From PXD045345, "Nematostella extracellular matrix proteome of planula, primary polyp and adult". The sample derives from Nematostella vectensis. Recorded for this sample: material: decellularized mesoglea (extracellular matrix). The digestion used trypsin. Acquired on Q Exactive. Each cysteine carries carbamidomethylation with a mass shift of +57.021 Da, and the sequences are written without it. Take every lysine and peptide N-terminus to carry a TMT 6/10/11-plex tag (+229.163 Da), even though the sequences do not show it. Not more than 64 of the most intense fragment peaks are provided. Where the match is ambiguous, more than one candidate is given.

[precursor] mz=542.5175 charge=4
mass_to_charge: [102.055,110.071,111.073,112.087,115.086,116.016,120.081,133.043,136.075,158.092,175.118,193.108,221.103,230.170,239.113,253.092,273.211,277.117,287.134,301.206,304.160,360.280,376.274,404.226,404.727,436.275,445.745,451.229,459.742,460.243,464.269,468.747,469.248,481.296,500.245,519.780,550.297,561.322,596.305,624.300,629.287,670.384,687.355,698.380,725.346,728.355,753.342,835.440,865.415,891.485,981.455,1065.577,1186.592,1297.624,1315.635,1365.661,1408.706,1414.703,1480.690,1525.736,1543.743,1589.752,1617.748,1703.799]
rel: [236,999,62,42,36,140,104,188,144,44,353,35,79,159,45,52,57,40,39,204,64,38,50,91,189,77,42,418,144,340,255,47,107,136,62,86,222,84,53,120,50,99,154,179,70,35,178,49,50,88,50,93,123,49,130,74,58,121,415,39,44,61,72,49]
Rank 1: AYCEVEIRDDHVFER
P(correct): 99%
Modifications: only the fixed ones
Calculated mass: 2166.0367 Da
Error: +1.9 ppm
Bonds covered: 12 of 14
From protein: Calx-beta domain-containing protein (NEMVEDRAFT_v1g107201, A7S789)
Taxon: Nematostella vectensis
Measured neutral mass: 2166.041 Da
Assigned peaks: 175.118 is y_1 | 304.160 is y_2 | 451.229 is y_3 | 550.297 is y_4 | 687.355 is y_5 | 1186.592 is y_9 | 1315.635 is y_10 | 1414.703 is y_11 | 1543.743 is y_12 | 301.206 is b_1 | 464.269 is b_2 | 624.300 is b_3 | 753.342 is b_4 | 981.455 is b_6 | 1365.661 is b_9 | 1480.690 is b_10 | 1617.748 is b_11 | 158.092 is y_1-NH3 | 287.134 is y_2-NH3 | 1297.624 is y_10-H2O | 1525.736 is y_12-H2O | 273.211 is a_1 | 436.275 is a_2 | 596.305 is a_3 | 725.346 is a_4 | 1589.752 is a_11 | 253.092 is int(DH) | 277.117 is int(FE) | 500.245 is int(IRDD) | 102.055 is imm. E | 110.071 is imm. H | 112.087 is imm. R-NH3 | 120.081 is imm. F | 133.043 is imm. C(cam) | 136.075 is imm. Y | 230.170 is tag ion | 111.073 is imm. H isotope